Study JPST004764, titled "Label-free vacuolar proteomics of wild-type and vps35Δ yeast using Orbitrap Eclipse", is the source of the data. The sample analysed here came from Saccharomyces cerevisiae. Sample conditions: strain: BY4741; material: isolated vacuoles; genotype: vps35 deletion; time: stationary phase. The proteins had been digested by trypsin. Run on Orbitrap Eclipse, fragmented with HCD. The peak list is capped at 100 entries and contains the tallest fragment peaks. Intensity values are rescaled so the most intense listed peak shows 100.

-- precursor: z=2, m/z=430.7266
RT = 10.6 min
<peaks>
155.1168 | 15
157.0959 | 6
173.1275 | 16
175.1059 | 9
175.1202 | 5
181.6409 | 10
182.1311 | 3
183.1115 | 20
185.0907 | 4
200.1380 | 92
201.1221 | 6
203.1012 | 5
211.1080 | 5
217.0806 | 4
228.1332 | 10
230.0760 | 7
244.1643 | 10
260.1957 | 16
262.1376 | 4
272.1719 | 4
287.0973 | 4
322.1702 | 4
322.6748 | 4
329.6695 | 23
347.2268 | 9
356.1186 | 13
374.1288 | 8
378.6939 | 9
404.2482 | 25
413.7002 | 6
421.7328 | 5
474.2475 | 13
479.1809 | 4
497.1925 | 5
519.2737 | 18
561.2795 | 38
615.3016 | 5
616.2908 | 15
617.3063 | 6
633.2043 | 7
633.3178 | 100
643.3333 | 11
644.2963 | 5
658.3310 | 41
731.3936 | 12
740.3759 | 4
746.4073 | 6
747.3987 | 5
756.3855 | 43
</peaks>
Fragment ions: y2 = 260.1957, y3 = 347.2268, y4 = 404.2482, y5 = 519.2737, y6 = 633.3178, y7 = 746.4073, b2 = 228.1332, y6-H2O = 615.3016, y6-NH3 = 616.2908, b2-NH3 = 211.1080, b5-NH3 = 497.1925, a2 = 200.1380, internal SL-CO = 173.1275, internal SL-H2O = 183.1115, internal SL = 201.1221, internal ND = 230.0760, internal NDG = 287.0973, internal NDGS = 374.1288
Peptide call: NINDGSLK
Certainty: confident, 99%
Alternatives: nothing close
Chemical formula: C35H61N11O14
Error: -1.5 ppm
Explained intensity: 52%
Bond coverage: 6 of 7
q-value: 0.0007
Protein's organism: Saccharomyces cerevisiae